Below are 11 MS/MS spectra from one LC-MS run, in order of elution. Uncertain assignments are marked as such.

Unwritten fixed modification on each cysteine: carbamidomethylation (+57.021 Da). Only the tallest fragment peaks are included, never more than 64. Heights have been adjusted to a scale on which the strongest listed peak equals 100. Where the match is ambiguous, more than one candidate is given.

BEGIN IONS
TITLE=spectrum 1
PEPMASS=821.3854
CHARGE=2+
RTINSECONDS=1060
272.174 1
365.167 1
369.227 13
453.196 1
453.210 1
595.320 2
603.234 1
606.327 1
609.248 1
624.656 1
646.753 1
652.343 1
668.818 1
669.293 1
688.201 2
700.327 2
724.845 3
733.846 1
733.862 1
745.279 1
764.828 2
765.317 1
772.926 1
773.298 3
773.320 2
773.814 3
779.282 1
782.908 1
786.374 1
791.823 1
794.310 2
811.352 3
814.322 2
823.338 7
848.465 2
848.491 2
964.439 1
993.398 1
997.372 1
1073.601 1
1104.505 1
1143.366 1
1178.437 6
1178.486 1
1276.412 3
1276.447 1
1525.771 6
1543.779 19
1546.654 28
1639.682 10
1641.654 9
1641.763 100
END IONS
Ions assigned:
ion	m/z
y5	595.320
y6	652.343
y8	848.465
b7	794.310
parent	1641.763
Top hit: ANESS(+79.97)PKPVGPPPER (65%) / ANES(+79.97)SPKPVGPPPER (25%)
The fragments leave the site open.
Observed mass: 1640.756 Da

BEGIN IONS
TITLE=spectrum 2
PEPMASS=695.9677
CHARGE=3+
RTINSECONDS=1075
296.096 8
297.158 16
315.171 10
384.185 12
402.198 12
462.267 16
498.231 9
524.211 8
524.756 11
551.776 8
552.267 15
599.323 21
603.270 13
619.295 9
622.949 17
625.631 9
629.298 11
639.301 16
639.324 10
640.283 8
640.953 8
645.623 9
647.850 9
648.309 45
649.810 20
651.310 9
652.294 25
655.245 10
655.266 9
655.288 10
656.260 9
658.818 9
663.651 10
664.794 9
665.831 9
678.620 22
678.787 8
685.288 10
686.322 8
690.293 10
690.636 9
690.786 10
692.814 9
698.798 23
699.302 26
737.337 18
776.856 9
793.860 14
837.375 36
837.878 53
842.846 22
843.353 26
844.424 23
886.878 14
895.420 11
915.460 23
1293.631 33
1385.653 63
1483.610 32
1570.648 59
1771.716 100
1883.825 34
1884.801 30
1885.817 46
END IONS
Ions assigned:
ion	m/z
y4	462.267
y5	599.323
y8	844.424
y9	915.460
y14++	698.798
y15	1483.610
y16	1570.648
y17++	842.846
y18	1771.716
y19	1884.801
b4	402.198
b6	603.270
y14-H3PO4++	649.810
y17-H3PO4++	793.860
y18-H3PO4++	837.375
b3-H2O	297.158
b4-H2O	384.185
b5-H2O	498.231
y14++ isotope	699.302
y18-H3PO4++ isotope	837.878
y17++ isotope	843.353
y19 isotope	1885.817
Top hit: NSLSNSSGAS(+79.97)ADAGSTHISSR (98%)
PTMs: phosphorylation on S10
Error: +2.5 ppm
Observed mass: 2084.881 Da

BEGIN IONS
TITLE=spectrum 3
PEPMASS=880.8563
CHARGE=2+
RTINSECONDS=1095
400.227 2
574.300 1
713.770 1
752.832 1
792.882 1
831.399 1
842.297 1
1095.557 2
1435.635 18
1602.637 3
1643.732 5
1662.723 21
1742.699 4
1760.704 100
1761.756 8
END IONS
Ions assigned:
ion	m/z
y3	400.227
y5	574.300
y10	1095.557
y12	1435.635
y13	1602.637
y13-H3PO4++	752.832
parent	1760.704
Top hit: SAS(+79.97)PY(+79.97)PSHSLSSPQR (85%) / anything else (15%)
PTMs: phosphorylation on S3 and phosphorylation on Y5
Error: +0.7 ppm
Observed mass: 1759.698 Da

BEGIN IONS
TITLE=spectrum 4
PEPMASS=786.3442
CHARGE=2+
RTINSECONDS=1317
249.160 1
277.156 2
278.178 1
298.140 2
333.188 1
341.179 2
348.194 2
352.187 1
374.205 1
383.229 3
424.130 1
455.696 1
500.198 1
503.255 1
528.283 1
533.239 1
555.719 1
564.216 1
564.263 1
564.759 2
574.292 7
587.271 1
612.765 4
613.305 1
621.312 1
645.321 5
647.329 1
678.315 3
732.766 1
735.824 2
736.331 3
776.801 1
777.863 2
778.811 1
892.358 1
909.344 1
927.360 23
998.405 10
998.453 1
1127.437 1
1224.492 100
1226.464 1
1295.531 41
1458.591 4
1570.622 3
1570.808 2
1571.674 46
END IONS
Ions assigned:
ion	m/z
y5	587.271
y7	927.360
y8	998.405
y9	1127.437
y9++	564.216
y10	1224.492
y11	1295.531
y12	1458.591
b2	277.156
b3	348.194
b5	574.292
b6	645.321
y7-H2O	909.344
y9-NH3++	555.719
a2	249.160
parent	1571.674
int. APE	298.140
Top hit: IYAPEAPY(+79.97)TSHDK (99%)
PTMs: phosphorylation on Y8
Error: +2.1 ppm
Observed mass: 1570.674 Da

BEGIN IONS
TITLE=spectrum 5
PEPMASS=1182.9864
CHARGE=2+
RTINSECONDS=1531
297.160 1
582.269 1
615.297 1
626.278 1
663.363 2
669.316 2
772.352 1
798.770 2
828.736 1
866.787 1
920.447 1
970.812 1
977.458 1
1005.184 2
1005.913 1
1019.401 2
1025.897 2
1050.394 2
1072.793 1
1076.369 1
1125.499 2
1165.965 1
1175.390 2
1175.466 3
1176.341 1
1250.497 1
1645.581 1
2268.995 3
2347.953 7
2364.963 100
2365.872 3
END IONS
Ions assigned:
ion	m/z
y6	663.363
y8	920.447
y9	977.458
y17++	1025.897
b3-H2O	297.160
parent	2364.963
Top hit: NSIQNQESY(+79.97)EDGPCTITSNK (35%) / NSIQNQES(+79.97)YEDGPCTITSNK (15%) / NS(+79.97)IQNQESYEDGPCTITSNK (5%) / anything else (45%)
The fragments leave the site open.
Observed mass: 2363.958 Da

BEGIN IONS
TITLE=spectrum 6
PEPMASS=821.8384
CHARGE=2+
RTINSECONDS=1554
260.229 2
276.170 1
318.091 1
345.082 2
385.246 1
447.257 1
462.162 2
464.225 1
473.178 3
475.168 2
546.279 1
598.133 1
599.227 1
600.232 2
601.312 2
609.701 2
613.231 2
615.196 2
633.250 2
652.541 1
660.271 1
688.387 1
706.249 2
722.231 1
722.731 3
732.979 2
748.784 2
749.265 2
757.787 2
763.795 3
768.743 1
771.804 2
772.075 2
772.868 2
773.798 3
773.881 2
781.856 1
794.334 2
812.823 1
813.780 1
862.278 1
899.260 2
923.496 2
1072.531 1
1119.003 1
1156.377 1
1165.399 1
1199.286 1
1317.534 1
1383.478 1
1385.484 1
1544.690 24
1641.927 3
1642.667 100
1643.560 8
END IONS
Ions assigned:
ion	m/z
y6	688.387
b2	345.082
b3	473.178
b11	1383.478
b12++	748.784
b5-H3PO4	599.227
parent-H2O++	812.823
parent	1642.667
Top hit: TY(+79.97)KGS(+79.97)EEELADIK (85%) / anything else (15%)
PTMs: phosphorylation on Y2 and phosphorylation on S5
Error: +2.8 ppm
Observed mass: 1641.662 Da

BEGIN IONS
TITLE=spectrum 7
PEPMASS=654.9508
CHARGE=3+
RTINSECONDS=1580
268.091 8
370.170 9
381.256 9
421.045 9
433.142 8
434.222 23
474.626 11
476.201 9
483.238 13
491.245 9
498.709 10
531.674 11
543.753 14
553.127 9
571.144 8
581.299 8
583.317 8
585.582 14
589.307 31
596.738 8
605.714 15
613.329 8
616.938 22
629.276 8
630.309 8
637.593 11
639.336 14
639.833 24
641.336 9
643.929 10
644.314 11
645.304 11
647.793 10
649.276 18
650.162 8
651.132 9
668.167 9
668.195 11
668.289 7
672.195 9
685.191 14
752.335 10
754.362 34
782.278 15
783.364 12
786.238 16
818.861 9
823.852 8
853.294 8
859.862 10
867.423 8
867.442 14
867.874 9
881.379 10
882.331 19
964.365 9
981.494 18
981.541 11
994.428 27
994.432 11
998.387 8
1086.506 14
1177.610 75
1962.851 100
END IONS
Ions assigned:
ion	m/z
y6	639.336
y7	754.362
y8	867.442
y8++	434.222
y9	981.494
y9++	491.245
y11	1177.610
y11++	589.307
y12++	639.833
y14++	818.861
y16+++	616.938
b5	685.191
b6	786.238
y13-H2O++	752.335
y15-NH3++	867.874
b5-NH3	668.167
parent-NH3+++	649.276
parent	1962.851
int. PDDY(+79.97)	571.144
int. PDDY(+79.97)T	672.195
Top hit: NPDDY(+79.97)TPVNIDGAHAQR (90%)
PTMs: phosphorylation on Y5
Error: +1.9 ppm
Observed mass: 1961.831 Da

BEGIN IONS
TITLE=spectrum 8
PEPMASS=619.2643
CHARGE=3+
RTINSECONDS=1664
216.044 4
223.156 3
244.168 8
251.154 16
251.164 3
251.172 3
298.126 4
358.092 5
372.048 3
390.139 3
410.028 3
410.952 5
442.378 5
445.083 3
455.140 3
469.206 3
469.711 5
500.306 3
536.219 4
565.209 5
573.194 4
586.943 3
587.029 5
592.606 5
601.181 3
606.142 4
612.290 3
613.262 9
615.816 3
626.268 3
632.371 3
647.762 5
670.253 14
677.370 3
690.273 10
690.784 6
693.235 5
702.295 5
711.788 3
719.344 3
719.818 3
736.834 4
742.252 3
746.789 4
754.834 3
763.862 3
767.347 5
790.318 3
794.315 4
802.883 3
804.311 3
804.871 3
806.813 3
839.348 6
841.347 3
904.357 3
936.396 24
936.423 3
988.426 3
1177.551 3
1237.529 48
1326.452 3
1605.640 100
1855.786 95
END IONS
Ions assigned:
ion	m/z
y2	244.168
y5	702.295
y6	839.348
y7	936.396
y10++	690.273
y12	1605.640
b2	251.154
b6	677.370
b12++	806.813
y12-H2O++	794.315
b10-H2O	1237.529
a2	223.156
parent-H2O+++	613.262
parent	1855.786
int. ESLY(+79.97)	573.194
int. PESLY(+79.97)	670.253
imm(Y(ph))	216.044
Top hit: HLPESLY(+79.97)PHTY(+79.97)NPK (99%)
PTMs: phosphorylation on Y7 and phosphorylation on Y11
Error: -1.7 ppm
Observed mass: 1854.771 Da

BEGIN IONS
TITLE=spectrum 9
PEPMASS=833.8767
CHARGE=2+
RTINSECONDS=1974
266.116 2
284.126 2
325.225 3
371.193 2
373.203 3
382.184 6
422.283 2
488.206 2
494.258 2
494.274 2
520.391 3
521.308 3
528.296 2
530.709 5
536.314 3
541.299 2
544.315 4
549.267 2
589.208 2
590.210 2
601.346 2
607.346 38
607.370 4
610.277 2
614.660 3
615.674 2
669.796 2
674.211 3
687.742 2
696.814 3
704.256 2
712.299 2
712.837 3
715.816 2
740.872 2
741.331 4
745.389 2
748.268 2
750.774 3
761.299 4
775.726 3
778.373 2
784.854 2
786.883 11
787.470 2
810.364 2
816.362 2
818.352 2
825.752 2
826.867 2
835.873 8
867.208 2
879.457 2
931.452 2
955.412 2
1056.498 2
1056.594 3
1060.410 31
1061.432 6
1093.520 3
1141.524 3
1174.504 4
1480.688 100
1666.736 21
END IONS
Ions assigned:
ion	m/z
y6	761.299
y9	1060.410
y9++	530.709
y13	1480.688
b3	284.126
b5	494.258
b6	607.346
b3-H2O	266.116
Top hit: DAPPLLPSDTGQGY(+79.97)R (80%) / DAPPLLPSDT(+79.97)GQGYR (10%)
The fragments leave the site open.
Observed mass: 1665.739 Da

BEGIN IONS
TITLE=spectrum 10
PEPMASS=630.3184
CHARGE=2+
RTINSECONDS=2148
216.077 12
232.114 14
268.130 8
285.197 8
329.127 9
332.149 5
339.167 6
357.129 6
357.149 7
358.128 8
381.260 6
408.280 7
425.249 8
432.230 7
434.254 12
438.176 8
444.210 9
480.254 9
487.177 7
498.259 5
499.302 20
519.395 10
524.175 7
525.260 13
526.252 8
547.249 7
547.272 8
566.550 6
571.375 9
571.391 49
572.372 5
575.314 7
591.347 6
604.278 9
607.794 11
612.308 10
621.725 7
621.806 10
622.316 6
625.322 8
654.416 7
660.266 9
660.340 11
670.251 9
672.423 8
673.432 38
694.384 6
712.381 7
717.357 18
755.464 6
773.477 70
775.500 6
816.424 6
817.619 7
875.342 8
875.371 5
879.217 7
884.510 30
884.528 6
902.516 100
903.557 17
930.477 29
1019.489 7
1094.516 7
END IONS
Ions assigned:
ion	m/z
y4	604.278
y5	717.357
y6	816.424
y7	930.477
b4	444.210
b5-H2O	525.260
b5-NH3	526.252
parent-NH3++	621.806
Top hit: ETVNVITLY(+79.97)K (85%) / anything else (15%)
PTMs: phosphorylation on Y9
Error: +1.0 ppm
Observed mass: 1258.622 Da

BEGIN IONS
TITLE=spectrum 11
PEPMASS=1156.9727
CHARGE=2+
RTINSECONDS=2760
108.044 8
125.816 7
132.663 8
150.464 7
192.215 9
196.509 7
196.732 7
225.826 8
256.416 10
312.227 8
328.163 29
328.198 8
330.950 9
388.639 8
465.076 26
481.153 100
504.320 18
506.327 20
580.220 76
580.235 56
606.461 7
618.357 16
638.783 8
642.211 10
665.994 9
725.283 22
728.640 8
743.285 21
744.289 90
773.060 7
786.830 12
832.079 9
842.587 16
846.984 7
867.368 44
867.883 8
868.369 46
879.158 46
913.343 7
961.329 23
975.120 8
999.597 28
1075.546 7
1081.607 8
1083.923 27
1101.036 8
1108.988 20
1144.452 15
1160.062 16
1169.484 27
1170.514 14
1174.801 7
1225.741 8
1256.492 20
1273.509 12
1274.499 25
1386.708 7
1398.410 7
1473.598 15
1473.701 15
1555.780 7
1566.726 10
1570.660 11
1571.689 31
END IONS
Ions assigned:
ion	m/z
y4	504.320
y5	618.357
y9	1144.452
y10	1273.509
y12	1473.598
y13	1570.660
y14++	867.368
b4	481.153
b5	580.220
b6	743.285
b10	1169.484
y10-NH3	1256.492
b6-H2O	725.283
Top hit: DSDYVYPSLES(+79.97)DEDNPIFK (90%)
PTMs: phosphorylation on S11
Error: -4.4 ppm
Observed mass: 2311.931 Da

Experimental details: Species: Homo sapiens. The sample: strain: HEK293T; material: cell lysate; extract: TiO2 phosphopeptide enrichment. The proteins underwent trypsin digestion.